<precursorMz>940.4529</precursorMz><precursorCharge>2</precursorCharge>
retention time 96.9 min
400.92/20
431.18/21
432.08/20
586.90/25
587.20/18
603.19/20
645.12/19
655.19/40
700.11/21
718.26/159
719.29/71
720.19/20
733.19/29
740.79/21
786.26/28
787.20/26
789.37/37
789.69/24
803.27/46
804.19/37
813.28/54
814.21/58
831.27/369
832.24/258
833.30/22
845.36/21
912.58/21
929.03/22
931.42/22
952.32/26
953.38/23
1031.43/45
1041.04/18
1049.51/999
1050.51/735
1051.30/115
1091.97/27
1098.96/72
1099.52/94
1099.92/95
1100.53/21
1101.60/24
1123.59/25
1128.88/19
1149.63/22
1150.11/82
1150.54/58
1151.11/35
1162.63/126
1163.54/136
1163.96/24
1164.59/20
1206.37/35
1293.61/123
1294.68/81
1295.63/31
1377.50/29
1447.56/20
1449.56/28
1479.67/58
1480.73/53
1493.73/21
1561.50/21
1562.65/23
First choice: DGEVWMIPYGGTAALSGR
Certainty: high
Molecular formula: C83H126N22O26S | Monoisotopic mass: 1878.8934 Da | Mass error: -1.2 ppm | Intensity explained: 62% | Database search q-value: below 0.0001
Annotation:
400.92/20 = ?
431.18/21 = ?
432.08/20 = ?
586.90/25 = ?
587.20/18 = b(5)
603.19/20 = ?
645.12/19 = ?
655.19/40 = ?
700.11/21 = ?
718.26/159 = b(6)
719.29/71 = b(6) 13C
720.19/20 = ?
733.19/29 = ?
740.79/21 = ?
786.26/28 = ?
787.20/26 = ?
789.37/37 = y(9)
789.69/24 = ?
803.27/46 = a(7)
804.19/37 = ?
813.28/54 = b(7)-H2O
814.21/58 = ?
831.27/369 = b(7)
832.24/258 = ?
833.30/22 = ?
845.36/21 = ?
912.58/21 = ?
929.03/22 = ?
931.42/22 = parent-H2O++
952.32/26 = ?
953.38/23 = ?
1031.43/45 = y(11)-H2O
1041.04/18 = ?
1049.51/999 = y(11)
1050.51/735 = y(11) 13C
1051.30/115 = ?
1091.97/27 = ?
1098.96/72 = ?
1099.52/94 = ?
1099.92/95 = ?
1100.53/21 = ?
1101.60/24 = ?
1123.59/25 = ?
1128.88/19 = ?
1149.63/22 = ?
1150.11/82 = ?
1150.54/58 = ?
1151.11/35 = ?
1162.63/126 = y(12)
1163.54/136 = ?
1163.96/24 = ?
1164.59/20 = ?
1206.37/35 = ?
1293.61/123 = y(13)
1294.68/81 = y(13) 13C
1295.63/31 = ?
1377.50/29 = b(13)
1447.56/20 = ?
1449.56/28 = ?
1479.67/58 = y(14)
1480.73/53 = y(14) 13C
1493.73/21 = ?
1561.50/21 = ?
1562.65/23 = ?

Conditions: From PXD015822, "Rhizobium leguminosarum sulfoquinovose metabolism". Taxonomy: Rhizobium cf. leguminosarum. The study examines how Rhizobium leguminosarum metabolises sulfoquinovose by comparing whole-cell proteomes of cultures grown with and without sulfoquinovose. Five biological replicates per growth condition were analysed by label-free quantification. Recorded for this sample: material: whole cell lysate; treatment: sulfoquinovose. Digestion enzyme: trypsin. Measured on LTQ Orbitrap Elite (CID). Fragment masses are of low resolution, good to about 0.5 m/z.